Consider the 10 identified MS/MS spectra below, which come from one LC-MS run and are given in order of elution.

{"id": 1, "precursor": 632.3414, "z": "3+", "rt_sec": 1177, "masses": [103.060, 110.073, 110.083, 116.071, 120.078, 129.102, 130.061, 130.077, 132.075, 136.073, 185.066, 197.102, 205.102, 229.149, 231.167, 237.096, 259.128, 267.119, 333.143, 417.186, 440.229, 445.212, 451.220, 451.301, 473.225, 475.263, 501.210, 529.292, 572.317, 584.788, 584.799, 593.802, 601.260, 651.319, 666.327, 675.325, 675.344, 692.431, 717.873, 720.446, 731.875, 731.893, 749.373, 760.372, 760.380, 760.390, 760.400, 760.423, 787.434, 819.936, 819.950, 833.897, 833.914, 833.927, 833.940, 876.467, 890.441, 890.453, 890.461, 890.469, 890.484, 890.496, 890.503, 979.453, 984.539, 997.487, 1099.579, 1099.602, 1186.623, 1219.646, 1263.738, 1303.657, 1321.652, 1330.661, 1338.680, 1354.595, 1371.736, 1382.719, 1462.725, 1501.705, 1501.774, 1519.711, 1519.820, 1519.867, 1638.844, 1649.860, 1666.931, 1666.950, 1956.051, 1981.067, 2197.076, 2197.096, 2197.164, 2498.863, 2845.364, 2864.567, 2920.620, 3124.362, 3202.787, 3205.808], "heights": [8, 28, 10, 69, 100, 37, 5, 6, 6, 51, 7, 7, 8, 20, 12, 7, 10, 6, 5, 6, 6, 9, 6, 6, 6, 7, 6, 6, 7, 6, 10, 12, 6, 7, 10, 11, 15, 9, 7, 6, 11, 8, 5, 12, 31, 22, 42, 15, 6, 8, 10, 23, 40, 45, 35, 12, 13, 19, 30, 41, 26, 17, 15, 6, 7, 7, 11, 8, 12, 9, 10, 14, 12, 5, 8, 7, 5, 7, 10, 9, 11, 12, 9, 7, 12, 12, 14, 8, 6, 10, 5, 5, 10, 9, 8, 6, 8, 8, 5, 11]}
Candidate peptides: {"GRKLQHYTDSYLGFLP": "90%"}
Mods: none | Elemental formula: C88H131N23O24 | Intensity explained: 37% | Bond coverage: 9 of 15 | Source protein: N-acetylglucosamine-1-phosphotransferase subunits alpha/beta (GNPTAB, Q3T906) | Position in protein: 878-893 | Residues the ladder does not order: G1-H6, Y7-T8
Interpreted peaks:
imm. H: 110.073
y1: 116.071
imm. F: 120.078
imm. Y: 136.073
b2-NH3: 197.102
y2: 229.149
b10-H2O 2+: 584.799
b10 2+: 593.802
b11-H2O 2+: 666.327
b11 2+: 675.325
a6: 692.431
b6: 720.446
b12 2+: 731.875
b13 2+: 760.390
b14 2+: 833.914
b15 2+: 890.461
b8: 984.539
b9: 1099.579
b10: 1186.623
b12: 1462.725
b13-H2O: 1501.774
b13: 1519.711
b14-NH3: 1649.860

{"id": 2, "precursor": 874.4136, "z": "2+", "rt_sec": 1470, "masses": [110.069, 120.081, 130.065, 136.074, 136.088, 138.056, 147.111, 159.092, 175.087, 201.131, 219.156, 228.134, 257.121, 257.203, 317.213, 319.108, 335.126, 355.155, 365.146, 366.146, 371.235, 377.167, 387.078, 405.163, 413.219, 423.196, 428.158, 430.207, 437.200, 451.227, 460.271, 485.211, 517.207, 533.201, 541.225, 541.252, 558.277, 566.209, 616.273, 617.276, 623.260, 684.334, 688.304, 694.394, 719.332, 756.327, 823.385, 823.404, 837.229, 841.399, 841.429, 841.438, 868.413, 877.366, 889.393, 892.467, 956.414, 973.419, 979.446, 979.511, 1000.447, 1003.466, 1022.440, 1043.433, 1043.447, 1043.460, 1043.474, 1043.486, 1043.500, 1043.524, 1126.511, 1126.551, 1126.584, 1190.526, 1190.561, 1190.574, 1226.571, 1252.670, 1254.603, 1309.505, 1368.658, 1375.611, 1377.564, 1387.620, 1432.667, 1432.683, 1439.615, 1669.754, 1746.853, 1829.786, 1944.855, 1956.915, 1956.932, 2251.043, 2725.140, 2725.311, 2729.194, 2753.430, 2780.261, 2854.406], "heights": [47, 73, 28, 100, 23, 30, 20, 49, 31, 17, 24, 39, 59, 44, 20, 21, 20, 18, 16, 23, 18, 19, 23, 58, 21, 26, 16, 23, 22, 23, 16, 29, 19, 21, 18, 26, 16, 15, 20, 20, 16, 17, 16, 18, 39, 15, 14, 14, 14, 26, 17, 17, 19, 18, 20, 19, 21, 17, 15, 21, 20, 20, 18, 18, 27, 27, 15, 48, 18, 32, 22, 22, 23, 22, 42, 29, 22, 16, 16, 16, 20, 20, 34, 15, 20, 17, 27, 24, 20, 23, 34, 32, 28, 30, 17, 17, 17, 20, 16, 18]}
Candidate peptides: {"MALNQFSDM(+15.99)SFAEIK": "99%"}
Mods: oxidation on M9 | Elemental formula: C76H118N18O25S2 | Intensity explained: 16% | Bond coverage: 9 of 14 | Source protein: Pro-cathepsin H (CTSH, P09668) | Position in protein: 77-91 | Residues the ladder does not order: M1-L3, S10-F11, A12-I14
Interpreted peaks:
imm. F: 120.081
y1: 147.111
a2: 175.087
y3-H2O: 371.235
b4: 430.207
y4: 460.271
b5-NH3: 541.252
b5: 558.277
b6-NH3: 688.304
y6: 694.394
y7-H2O: 823.404
y7: 841.399
b8-H2O: 889.393
y8: 956.414
y9: 1043.474
y10: 1190.526
y12: 1432.667

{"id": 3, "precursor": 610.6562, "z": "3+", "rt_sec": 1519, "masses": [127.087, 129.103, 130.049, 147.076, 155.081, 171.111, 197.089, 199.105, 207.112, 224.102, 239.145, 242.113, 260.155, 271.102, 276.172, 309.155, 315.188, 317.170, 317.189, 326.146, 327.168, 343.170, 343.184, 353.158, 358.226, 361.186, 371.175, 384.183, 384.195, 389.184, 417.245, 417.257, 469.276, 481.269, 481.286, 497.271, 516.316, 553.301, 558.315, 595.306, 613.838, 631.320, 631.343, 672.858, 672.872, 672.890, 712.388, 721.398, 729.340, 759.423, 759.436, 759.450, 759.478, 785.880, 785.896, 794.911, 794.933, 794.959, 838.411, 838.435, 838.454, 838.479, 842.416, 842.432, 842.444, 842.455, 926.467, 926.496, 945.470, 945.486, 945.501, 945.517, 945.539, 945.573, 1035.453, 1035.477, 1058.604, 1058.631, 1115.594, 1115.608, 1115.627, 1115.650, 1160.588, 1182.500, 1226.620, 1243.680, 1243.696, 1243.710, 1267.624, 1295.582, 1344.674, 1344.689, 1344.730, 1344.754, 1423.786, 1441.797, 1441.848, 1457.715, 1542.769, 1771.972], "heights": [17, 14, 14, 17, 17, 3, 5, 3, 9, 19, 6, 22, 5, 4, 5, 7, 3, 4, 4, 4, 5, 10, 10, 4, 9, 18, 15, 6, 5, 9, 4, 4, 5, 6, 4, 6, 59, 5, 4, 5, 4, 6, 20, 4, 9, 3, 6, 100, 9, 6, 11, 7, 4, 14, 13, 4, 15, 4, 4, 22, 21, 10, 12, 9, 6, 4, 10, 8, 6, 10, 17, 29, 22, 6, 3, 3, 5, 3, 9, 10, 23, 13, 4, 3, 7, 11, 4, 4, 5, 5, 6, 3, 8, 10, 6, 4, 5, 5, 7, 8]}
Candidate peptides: {"GPSFPTQGIWKDVRIE": "99%"}
Mods: none | Elemental formula: C84H128N22O24 | Intensity explained: 51% | Bond coverage: 12 of 15 | Source protein: Beta-mannosidase (MANBA, O00462) | Position in protein: 193-208 | Residues the ladder does not order: G1-P2, R14-E16
Interpreted peaks:
a2: 127.087
y1-H2O: 130.049
b2: 155.081
int GI: 171.111
int PT: 199.105
b3-H2O: 224.102
b3: 242.113
int PTQ-H2O: 309.155
int WK: 315.188
int PTQ: 327.168
a4: 361.186
b4-H2O: 371.175
int PTQG: 384.183
b4: 389.184
y3: 417.245
int PTQGI: 497.271
y4: 516.316
y9 2+: 558.315
y10-NH3 2+: 613.838
y5: 631.343
y11 2+: 672.872
y12-H2O 2+: 712.388
y12 2+: 721.398
y6: 759.436
y13 2+: 794.933
y14 2+: 838.435
y7: 945.517
y8: 1058.604
y9: 1115.627
y10: 1243.680
y11: 1344.730
y12-H2O: 1423.786
y12: 1441.797

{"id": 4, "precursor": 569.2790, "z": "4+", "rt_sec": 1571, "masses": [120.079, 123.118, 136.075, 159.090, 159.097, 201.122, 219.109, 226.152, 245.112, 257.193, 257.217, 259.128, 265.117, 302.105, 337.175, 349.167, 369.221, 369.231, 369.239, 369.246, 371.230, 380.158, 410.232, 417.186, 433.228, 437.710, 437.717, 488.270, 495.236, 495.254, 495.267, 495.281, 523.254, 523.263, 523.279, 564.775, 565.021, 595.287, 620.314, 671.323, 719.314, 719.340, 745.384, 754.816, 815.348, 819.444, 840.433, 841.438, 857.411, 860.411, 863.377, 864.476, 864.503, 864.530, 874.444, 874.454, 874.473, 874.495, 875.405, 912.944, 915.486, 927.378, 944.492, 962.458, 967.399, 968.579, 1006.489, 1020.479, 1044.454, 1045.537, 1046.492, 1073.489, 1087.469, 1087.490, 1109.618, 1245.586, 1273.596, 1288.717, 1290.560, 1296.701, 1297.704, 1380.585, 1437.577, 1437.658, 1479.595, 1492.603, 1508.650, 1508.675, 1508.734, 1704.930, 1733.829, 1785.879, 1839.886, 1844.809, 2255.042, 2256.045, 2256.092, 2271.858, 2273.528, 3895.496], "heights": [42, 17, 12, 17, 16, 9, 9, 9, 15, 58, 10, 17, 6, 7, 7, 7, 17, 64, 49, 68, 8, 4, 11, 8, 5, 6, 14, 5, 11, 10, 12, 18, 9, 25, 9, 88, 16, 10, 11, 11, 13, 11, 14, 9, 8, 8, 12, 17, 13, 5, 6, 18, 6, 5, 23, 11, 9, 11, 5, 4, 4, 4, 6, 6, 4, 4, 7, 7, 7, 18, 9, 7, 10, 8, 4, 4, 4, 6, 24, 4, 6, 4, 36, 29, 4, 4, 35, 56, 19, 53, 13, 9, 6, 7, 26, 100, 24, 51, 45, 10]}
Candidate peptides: {"EPKWPKAFWDDWMRRPE": "90%"}
Mods: none | Elemental formula: C107H148N28O26S | Intensity explained: 29% | Bond coverage: 7 of 16 | Source protein: Alpha-1,3-mannosyl-glycoprotein 2-beta-N-acetylglucosaminyltransferase (MGAT1, P26572) | Position in protein: 280-296 | Residues the ladder does not order: E1-W4, P5-K6, W9-D10, W12-R15, P16-E17
Interpreted peaks:
imm. F: 120.079
imm. W: 159.090
y2: 245.112
b3-H2O: 337.175
b7-H2O 2+: 410.232
y6 2+: 437.717
y7 2+: 495.236
b4-H2O: 523.263
parent-H2O 4+: 564.775
parent-NH3 4+: 565.021
b5-H2O: 620.314
y5-NH3: 671.323
y10 2+: 719.314
y11 2+: 754.816
b7-H2O: 819.444
y6-NH3: 857.411
y6: 874.444
b15-H2O 2+: 1006.489
y8-NH3: 1087.469
y9: 1290.560
y10: 1437.658
y11: 1508.675
y13: 1733.829

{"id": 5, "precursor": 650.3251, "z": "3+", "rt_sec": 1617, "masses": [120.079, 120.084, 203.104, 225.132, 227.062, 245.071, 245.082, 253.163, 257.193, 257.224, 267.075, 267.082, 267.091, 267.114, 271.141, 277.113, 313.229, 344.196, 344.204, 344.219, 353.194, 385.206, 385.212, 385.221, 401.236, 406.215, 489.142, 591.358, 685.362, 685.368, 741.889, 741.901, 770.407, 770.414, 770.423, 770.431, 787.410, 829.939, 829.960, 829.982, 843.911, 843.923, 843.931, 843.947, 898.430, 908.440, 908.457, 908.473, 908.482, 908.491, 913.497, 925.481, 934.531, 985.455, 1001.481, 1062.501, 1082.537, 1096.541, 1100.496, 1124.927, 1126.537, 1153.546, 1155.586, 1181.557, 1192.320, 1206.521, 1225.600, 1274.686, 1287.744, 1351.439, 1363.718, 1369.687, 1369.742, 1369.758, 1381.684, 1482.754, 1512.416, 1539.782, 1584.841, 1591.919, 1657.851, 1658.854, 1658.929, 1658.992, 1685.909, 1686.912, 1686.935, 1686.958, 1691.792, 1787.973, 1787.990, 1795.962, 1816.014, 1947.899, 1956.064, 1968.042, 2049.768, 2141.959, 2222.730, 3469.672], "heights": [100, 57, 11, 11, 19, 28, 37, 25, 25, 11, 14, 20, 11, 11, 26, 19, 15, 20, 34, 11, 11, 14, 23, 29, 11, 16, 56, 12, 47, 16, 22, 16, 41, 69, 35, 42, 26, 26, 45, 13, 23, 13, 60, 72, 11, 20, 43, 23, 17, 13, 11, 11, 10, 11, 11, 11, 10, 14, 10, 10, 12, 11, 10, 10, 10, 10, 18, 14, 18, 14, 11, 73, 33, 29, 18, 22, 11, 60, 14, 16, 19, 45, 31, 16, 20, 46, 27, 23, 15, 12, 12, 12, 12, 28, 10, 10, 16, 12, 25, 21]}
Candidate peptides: {"LRDYRKFFQDIGFED": "90%"}
Mods: none | Elemental formula: C90H129N23O26 | Intensity explained: 28% | Bond coverage: 6 of 14 | Source protein: Lysosomal phospholipase A and acyltransferase (PLA2G15, Q8NCC3) | Position in protein: 292-306 | Residues the ladder does not order: L1-D3, Y4-D10
Interpreted peaks:
imm. F: 120.079
y2-H2O: 245.082
b2-NH3: 253.163
b5-NH3 2+: 344.196
b3: 385.221
b10 2+: 685.362
b11 2+: 741.901
b12 2+: 770.407
b13 2+: 843.947
b14 2+: 908.457
y9-NH3: 1100.496
b10: 1369.687
b11: 1482.754
b12: 1539.782
b13: 1686.912

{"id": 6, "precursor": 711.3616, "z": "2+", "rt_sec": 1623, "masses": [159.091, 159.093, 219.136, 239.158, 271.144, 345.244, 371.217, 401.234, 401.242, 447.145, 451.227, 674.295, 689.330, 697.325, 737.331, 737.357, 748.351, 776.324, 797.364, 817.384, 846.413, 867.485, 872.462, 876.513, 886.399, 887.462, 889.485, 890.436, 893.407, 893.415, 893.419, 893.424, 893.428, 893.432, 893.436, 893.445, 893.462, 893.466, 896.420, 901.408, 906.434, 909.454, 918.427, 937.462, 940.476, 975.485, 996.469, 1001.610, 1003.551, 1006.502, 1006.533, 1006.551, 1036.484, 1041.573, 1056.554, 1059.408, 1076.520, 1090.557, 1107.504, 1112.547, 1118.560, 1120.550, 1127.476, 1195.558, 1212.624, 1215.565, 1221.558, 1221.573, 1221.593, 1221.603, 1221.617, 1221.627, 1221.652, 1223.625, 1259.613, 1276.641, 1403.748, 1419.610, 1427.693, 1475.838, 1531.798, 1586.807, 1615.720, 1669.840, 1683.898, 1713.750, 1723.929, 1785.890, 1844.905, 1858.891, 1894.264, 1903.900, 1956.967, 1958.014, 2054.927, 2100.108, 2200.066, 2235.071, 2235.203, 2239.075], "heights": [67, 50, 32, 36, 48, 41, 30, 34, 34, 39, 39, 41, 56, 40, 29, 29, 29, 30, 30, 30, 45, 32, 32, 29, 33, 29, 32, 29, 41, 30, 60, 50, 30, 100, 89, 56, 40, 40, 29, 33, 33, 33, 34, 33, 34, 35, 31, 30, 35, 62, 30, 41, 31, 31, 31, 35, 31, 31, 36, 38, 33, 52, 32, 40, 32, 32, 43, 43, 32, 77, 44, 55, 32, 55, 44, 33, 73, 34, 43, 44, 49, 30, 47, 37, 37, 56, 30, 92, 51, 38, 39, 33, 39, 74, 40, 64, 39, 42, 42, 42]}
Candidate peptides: {"SITNLGFRDNWV": "90%"}
Mods: none | Elemental formula: C64H96N18O19 | Intensity explained: 11% | Bond coverage: 7 of 11 | Source protein: Protein FAM3C (FAM3C, Q92520) | Position in protein: 172-183 | Residues the ladder does not order: S1-I2, G6-F7, D9-N10, W11-V12
Interpreted peaks:
imm. W: 159.091
y5: 689.330
b8-NH3: 872.462
b8: 889.485
y7: 893.428
y8: 1006.502
a10: 1090.557
b10: 1118.560
y9: 1120.550
y10: 1221.603

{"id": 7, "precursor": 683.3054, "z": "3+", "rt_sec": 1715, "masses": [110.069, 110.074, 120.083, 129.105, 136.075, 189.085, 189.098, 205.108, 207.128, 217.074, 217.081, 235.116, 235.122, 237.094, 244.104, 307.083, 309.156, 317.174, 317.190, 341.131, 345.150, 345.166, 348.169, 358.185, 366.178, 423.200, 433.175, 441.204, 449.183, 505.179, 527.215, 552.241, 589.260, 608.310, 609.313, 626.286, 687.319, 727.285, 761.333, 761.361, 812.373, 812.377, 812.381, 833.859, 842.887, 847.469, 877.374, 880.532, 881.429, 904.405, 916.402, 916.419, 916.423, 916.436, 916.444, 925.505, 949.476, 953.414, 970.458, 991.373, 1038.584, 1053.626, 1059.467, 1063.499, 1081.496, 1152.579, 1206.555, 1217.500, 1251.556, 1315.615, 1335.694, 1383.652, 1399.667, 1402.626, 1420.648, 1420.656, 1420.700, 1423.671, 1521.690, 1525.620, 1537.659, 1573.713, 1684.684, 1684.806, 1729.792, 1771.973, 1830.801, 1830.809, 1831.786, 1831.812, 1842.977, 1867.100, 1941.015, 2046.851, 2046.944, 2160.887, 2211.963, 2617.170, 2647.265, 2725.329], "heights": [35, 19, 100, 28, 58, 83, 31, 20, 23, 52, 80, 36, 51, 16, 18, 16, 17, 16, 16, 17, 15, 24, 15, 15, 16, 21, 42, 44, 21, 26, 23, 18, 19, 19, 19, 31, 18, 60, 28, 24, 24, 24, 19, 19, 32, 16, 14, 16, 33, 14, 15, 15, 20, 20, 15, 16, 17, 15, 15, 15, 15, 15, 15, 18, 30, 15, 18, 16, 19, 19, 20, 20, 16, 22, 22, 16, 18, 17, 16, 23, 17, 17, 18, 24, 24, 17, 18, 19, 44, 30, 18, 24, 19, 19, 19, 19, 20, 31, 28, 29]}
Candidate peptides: {"SEFYTGWLDHWGQPHST": "99%"}
Mods: none | Elemental formula: C95H122N24O28 | Intensity explained: 32% | Bond coverage: 8 of 16 | Source protein: Beta-galactosidase (GLB1, P16278) | Position in protein: 267-283 | Residues the ladder does not order: S1-E2, G6-W7, L8-H10, G12-Q13, P14-T17
Interpreted peaks:
imm. H: 110.069
imm. F: 120.083
imm. Y: 136.075
a2: 189.085
b2: 217.081
int LDH: 366.178
y4-H2O: 423.200
y4: 441.204
b4: 527.215
y5-NH3: 552.241
y10 2+: 589.260
y6: 626.286
y13 2+: 761.361
y7: 812.373
y14-H2O 2+: 833.859
y14 2+: 842.887
y15 2+: 916.419
b9-H2O: 1081.496
y12-H2O: 1402.626
y12: 1420.648
y13: 1521.690
y14: 1684.806
y15: 1831.812

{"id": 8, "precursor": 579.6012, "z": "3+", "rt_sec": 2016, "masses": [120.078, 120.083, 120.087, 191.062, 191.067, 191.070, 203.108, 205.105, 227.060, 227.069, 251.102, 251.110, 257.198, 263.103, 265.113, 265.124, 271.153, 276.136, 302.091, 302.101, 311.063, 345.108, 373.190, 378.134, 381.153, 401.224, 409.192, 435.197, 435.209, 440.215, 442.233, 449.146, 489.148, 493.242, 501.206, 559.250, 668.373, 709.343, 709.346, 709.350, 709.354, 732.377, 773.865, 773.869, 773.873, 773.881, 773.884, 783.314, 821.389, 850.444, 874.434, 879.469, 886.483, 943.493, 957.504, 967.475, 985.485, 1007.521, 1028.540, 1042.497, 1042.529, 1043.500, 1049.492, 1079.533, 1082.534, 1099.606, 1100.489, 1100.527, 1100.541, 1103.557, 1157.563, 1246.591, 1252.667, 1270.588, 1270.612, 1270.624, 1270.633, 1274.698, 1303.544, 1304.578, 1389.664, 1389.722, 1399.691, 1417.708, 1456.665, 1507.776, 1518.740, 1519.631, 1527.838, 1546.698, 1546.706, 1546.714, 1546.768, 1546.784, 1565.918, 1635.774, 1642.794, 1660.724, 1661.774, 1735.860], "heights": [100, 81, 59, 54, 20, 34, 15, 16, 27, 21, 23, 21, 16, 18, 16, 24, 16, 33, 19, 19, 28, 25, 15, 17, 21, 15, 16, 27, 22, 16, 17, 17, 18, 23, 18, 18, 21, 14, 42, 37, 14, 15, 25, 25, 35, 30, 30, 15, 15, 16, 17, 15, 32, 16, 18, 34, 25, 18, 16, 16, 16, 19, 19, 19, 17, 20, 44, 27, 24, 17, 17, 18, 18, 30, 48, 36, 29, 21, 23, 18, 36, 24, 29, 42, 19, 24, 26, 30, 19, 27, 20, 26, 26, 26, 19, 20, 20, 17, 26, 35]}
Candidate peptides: {"DYRKFFQDIGFEDG": "98%"}
Mods: none | Elemental formula: C80H109N19O25 | Intensity explained: 23% | Bond coverage: 7 of 13 | Source protein: Lysosomal phospholipase A and acyltransferase (PLA2G15, Q8NCC3) | Position in protein: 294-307 | Residues the ladder does not order: D1-R3, K4-Q7, I9-G10
Interpreted peaks:
imm. F: 120.083
y2: 191.067
a2: 251.102
y3-H2O: 302.101
b3: 435.197
b7 2+: 493.242
b11 2+: 709.350
b12 2+: 773.869
a7: 957.504
b7-H2O: 967.475
b7: 985.485
b8-H2O: 1082.534
b8: 1100.527
b10: 1270.624
b11-H2O: 1399.691
b11: 1417.708
a12: 1518.740
b12: 1546.714
b13: 1661.774

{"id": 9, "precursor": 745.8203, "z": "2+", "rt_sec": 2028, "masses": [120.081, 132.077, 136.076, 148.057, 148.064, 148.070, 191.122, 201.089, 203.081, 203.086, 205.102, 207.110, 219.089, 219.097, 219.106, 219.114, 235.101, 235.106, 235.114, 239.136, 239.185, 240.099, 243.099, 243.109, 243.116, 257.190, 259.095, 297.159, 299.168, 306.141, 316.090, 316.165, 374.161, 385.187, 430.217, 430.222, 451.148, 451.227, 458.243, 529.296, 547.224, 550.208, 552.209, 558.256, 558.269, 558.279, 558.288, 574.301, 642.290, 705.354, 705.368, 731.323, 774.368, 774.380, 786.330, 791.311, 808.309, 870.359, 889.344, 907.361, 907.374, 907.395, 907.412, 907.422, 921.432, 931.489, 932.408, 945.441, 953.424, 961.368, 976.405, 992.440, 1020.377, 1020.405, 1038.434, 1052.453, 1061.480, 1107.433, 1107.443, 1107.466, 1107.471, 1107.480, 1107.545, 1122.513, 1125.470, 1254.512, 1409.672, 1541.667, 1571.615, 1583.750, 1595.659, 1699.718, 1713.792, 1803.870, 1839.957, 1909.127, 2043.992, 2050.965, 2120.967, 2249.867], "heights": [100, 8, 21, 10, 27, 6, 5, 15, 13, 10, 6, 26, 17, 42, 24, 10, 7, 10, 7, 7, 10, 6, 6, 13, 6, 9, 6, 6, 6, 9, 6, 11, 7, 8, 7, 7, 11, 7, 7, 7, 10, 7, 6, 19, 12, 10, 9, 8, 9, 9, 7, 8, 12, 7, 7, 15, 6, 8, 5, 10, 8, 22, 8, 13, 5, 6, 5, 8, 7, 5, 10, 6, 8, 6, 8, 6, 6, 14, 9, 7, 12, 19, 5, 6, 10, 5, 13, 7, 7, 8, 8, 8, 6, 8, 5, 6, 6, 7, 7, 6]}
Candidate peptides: {"MALNQFSDMSFAE": "99%"}
Mods: none | Elemental formula: C64H95N15O22S2 | Intensity explained: 29% | Bond coverage: 10 of 12 | Source protein: Pro-cathepsin H (CTSH, P09668) | Position in protein: 77-89 | Residues the ladder does not order: M1-A2, S7-D8
Interpreted peaks:
imm. F: 120.081
y1: 148.057
y2-H2O: 201.089
b2: 203.086
y2: 219.097
int ALN: 299.168
int SFA: 306.141
b3: 316.165
b4: 430.217
b5: 558.269
b6: 705.354
b7-H2O: 774.368
b8: 907.395
b9-H2O: 1020.405
b9: 1038.434
b10-H2O: 1107.466
b10: 1125.470
b11-H2O: 1254.512

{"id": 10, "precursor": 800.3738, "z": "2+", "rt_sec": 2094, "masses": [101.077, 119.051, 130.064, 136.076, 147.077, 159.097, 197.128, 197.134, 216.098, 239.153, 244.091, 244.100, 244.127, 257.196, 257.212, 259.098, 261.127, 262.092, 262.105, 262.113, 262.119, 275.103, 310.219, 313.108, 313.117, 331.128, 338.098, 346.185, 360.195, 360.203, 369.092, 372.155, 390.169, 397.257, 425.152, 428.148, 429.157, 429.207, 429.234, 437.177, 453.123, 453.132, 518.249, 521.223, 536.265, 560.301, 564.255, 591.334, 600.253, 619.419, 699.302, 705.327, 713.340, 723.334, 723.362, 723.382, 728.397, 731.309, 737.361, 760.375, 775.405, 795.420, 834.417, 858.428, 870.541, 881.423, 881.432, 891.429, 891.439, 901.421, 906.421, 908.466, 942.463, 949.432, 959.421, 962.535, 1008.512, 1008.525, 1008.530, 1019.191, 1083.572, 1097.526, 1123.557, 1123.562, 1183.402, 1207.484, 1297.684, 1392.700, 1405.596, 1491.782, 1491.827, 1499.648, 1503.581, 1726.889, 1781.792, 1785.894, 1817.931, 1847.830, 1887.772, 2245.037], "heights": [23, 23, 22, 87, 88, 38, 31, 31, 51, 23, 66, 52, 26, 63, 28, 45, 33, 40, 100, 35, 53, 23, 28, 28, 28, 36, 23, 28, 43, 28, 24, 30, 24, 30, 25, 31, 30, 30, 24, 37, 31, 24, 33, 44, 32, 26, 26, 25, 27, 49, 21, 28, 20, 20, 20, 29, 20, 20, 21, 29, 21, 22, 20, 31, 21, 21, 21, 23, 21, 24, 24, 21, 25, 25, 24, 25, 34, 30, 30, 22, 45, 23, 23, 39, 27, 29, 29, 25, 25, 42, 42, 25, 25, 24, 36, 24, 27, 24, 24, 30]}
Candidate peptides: {"YPVISYWVDSQDQ": "99%"}
Mods: none | Elemental formula: C74H102N16O24 | Intensity explained: 19% | Bond coverage: 9 of 12 | Source protein: Semaphorin-4A (SEMA4A, Q9H3S1) | Position in protein: 633-645 | Residues the ladder does not order: Y1-P2, I4-S5, W7-V8
Interpreted peaks:
imm. Y: 136.076
y1: 147.077
y2-H2O: 244.091
b2: 261.127
y2: 262.105
b3: 360.195
y3-H2O: 372.155
y3: 390.169
b5: 560.301
b6: 723.362
b7-H2O: 891.439
b8: 1008.525
b9: 1123.557

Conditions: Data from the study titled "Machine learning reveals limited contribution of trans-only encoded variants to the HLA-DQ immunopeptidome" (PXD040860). In terms of species, the sample is from Homo sapiens. Experimental condition: run type: fraction series; strain: IHW09004; material: HLA-homozygous B lymphoblastoid cells; medium: RPMI with 15% fetal bovine serum and sodium pyruvate; extract: HLA-DQ-bound peptides (SPVL3 antibody affinity eluate); fraction: RP-HPLC fraction 24. The peptides under study were measured in the absence of a protease digestion step. Instrument = TripleTOF 5600.